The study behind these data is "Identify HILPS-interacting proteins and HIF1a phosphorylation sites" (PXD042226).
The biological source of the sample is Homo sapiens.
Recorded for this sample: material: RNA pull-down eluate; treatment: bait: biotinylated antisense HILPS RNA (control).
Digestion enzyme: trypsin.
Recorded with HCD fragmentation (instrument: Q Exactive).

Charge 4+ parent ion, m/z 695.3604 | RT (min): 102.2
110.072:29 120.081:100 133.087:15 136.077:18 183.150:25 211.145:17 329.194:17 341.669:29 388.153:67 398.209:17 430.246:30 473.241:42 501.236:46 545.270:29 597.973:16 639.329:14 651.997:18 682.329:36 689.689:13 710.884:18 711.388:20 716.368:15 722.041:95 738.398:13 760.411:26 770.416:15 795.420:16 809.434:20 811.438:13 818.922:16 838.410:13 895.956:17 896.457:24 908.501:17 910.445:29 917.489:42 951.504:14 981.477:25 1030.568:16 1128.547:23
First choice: no peptide assigned